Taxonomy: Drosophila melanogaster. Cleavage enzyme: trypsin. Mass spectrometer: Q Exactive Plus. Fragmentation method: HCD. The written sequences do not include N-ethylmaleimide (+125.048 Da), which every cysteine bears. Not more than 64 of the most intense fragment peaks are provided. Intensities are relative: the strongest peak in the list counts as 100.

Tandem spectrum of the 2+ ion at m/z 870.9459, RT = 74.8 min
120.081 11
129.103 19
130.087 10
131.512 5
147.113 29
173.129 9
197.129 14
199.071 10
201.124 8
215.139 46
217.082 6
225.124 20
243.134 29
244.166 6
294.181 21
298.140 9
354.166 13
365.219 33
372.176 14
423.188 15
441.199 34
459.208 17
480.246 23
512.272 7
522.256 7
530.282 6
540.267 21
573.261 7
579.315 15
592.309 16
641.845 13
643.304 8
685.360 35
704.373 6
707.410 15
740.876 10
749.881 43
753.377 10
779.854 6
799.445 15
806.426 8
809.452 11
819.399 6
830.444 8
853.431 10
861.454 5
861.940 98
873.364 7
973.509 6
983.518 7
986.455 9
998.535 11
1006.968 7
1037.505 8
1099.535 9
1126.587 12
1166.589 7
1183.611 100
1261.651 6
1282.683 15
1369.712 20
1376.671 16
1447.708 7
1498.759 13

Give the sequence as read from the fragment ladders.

The precursor at m/z 870.9459 with charge 2+ has a neutral mass of 1739.877 Da.

Starting from water plus a proton (19.018), the y series reads from the C-terminus:
y1 147.113: +128.095 = K
y2 294.181: +147.068 = F
y3 365.219: +71.038 = A
y4 480.246: +115.027 = D
y5 579.315: +99.069 = V
y6 707.410: +128.095 = K
y8 998.535: +291.125 = a gap, perhaps Q + Y
y9 1126.587: +128.052 = Q
y10 1183.611: +57.024 = G
y11 1282.683: +99.072 = V
y12 1369.712: +87.029 = S
y13 1498.759: +129.047 = E
Step from the last y ion to MH+: 242.13 = a gap, perhaps E + L/I, or K + N

Starting from a proton (1.007), the b series reads from the N-terminus:
b2 243.134: +242.127 = a gap, perhaps E + L/I, or K + N
b3 372.176: +129.042 = E
b4 459.208: +87.032 = S
b 1261.651: +802.443 = an unassigned stretch
b 1376.671: +115.020 = D
b 1447.708: +71.037 = A
Gap from the last b ion to MH+ - H2O: 275.17 = a gap, perhaps F + K

These steps get as far as {242.127}ESVGQ{291.125}KVDAFK, leaving the gaps open.

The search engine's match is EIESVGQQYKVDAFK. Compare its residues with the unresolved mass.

Gap 242.127 -> EI (242.127)
Gap 291.125 -> QY (291.122)
Total: 1739.873 Da calculated, 1739.877 Da from the precursor.

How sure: firm
Fragment matches:
  147.11 y1
  294.18 y2
  365.22 y3
  480.25 y4
  579.32 y5
  707.41 y6
  998.54 y8
  1126.59 y9
  1183.61 y10
  592.31 y10 2+
  1282.68 y11
  641.85 y11 2+
  1369.71 y12
  685.36 y12 2+
  1498.76 y13
  749.88 y13 2+
  806.43 y14 2+
  243.13 b2
  372.18 b3
  459.21 b4
  1261.65 b11
  1376.67 b12
  1447.71 b13
  129.10 y1-H2O
  130.09 y1-NH3
  1166.59 y10-NH3
  740.88 y13-H2O 2+
  225.12 b2-H2O
  354.17 b3-H2O
  441.20 b4-H2O
  540.27 b5-H2O
  215.14 a2
  861.94 prec-H2O 2+
  199.07 int. ES-H2O
  217.08 int. ES
  120.08 F immonium